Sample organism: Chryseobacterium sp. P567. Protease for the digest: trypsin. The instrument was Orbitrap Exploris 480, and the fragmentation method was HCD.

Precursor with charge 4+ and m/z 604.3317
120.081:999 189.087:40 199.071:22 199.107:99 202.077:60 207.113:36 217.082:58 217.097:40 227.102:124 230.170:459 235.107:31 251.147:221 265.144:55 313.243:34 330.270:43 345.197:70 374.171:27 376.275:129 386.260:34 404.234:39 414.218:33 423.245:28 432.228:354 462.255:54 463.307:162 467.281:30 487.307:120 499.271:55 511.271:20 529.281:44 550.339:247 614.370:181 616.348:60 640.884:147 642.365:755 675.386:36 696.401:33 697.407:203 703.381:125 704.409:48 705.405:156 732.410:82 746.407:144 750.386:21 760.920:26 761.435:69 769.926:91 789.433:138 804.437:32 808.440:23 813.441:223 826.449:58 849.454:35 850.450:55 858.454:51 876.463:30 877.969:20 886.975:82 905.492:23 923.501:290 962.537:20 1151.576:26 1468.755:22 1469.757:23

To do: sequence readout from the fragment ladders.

The precursor appears at m/z 604.3317 with charge 4+; its neutral mass is 2413.298 Da.

For the y series, read from the C-terminus and start from water plus a proton (19.018):
y1 376.275: +357.257 = K(+229.16)
y2 463.307: +87.032 = S
y3 550.339: +87.032 = S
y4 697.407: +147.068 = F
y5 826.449: +129.042 = E
y6 923.501: +97.052 = P
From the final y ion to the full peptide (MH+): 1490.80 = an unassigned stretch

From the N-terminus, the b series, with one proton (1.007) as its origin:
b1 345.197: +344.190 = D with the terminal +229.16
b2 432.228: +87.031 = S
b3 529.281: +97.053 = P
b4 642.365: +113.084 = L/I
b5 789.433: +147.068 = F
b6 876.463: +87.030 = S

b 876.463 plus y 923.501 differs from the neutral mass plus two protons by 615.35 = an unassigned stretch

Partial sequence: [TMT6plex]-DSPLFS{615.35}PEFSSK[TMT6plex]. L stands for leucine or isoleucine, which have the same mass.

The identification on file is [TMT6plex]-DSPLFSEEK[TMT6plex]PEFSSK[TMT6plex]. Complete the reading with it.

Gap 615.35 -> EEK[TMT6plex] (615.343)
Peptide mass: 2413.299 Da (calculated).

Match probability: 99%
Fragment assignments: [(120.081, "Imm-F"), (189.087, "internal SE-CO"), (199.071, "internal SE-H2O"), (199.107, "internal PE-CO"), (207.113, "internal FS-CO"), (217.082, "internal SE"), (217.097, "internal FS-H2O"), (227.102, "internal PE"), (230.170, "cleaved tag"), (235.107, "internal FS"), (345.197, "b1"), (374.171, "internal PEF"), (376.275, "y1"), (404.234, "a2"), (414.218, "b2-H2O"), (432.228, "b2"), (462.255, "y6++"), (463.307, "y2"), (487.307, "internal EK[TMT6plex]"), (511.271, "b3-H2O"), (529.281, "b3"), (550.339, "y3"), (614.370, "a4"), (616.348, "internal EEK[TMT6plex]"), (640.884, "y7++"), (642.365, "b4"), (696.401, "y8-H2O++"), (697.407, "y4"), (703.381, "internal SEEK[TMT6plex]"), (705.405, "y8++"), (746.407, "b9++"), (760.920, "y9-H2O++"), (761.435, "a5"), (769.926, "y9++"), (789.433, "b5"), (804.437, "y10-H2O++"), (808.440, "y5-H2O"), (813.441, "y10++"), (826.449, "y5"), (850.450, "b11-H2O++"), (858.454, "b6-H2O"), (876.463, "b6"), (877.969, "y11-H2O++"), (886.975, "y11++"), (905.492, "y6-H2O"), (923.501, "y6")]